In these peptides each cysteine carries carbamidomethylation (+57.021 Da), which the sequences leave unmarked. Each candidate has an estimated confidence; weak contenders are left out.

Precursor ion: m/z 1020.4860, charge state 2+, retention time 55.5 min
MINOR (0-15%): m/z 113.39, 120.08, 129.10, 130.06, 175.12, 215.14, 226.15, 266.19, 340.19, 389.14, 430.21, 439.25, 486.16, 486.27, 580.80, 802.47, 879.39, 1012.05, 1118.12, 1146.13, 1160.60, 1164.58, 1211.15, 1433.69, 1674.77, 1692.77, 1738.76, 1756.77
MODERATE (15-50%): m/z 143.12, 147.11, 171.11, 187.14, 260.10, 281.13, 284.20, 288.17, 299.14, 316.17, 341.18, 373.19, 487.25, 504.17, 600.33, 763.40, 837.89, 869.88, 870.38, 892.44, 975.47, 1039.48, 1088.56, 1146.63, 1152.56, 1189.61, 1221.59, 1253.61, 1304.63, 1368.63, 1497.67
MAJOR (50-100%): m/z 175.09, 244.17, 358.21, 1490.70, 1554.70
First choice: GIIW[Oxidation]GEDTLM[Oxidation]EYLENPK
ID confidence: high, 90%
PTMs: oxidation on W4 and oxidation on M10; Monoisotopic mass: 2038.9558 Da; Share of listed intensity explained: 73%; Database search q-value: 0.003; Source protein: Cytochrome c (CYCS, P99999); Residues: 57-73; Taxon: Homo sapiens; Neutral mass: 2038.957 Da; Stretches of unproven order: G1-I2
Assigned peaks: 244.17 -> y2+; 1554.70 -> y13+; 358.21 -> y3+; 1490.70 -> y13-CH4SO+; 171.11 -> b2+; 600.33 -> y5+; 1039.48 -> y8+; 143.12 -> a2+; 870.38 -> y14-H2O++ isotope; 763.40 -> y6+; 187.14 -> internal TL-CO; 487.25 -> y4+; 869.88 -> y14-H2O++; 892.44 -> y7+; 1368.63 -> y11+; 260.10 -> internal W[Oxidation]G; 284.20 -> b3+; 316.17 -> internal IW[Oxidation]; 1304.63 -> y11-CH4SO+; 975.47 -> y8-CH4SO+; 1152.56 -> y9+; 1253.61 -> y10+; 341.18 -> y3-NH3+; 504.17 -> internal W[Oxidation]GED; 373.19 -> internal IW[Oxidation]G; 147.11 -> y1+; 288.17 -> internal IW[Oxidation]-CO; 1088.56 -> y9-CH4SO+; 1189.61 -> y10-CH4SO+; 1497.67 -> y12+; 389.14 -> internal W[Oxidation]GE; 1756.77 -> y14+; 226.15 -> y2-H2O+; 129.10 -> y1-H2O+; 215.14 -> internal TL; 1433.69 -> y12-CH4SO+; 1692.77 -> y14-CH4SO+; 486.27 -> b4+; 1738.76 -> y14-H2O+; 266.19 -> b3-H2O+

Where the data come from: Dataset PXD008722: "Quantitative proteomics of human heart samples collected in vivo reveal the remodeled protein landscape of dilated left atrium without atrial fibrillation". The sample material stems from Homo sapiens. Recorded for this sample: material: right atrium biopsy; clinical group: mitral valve regurgitation; fraction: 1. The digestion used trypsin. Data were collected with HCD fragmentation on Q Exactive.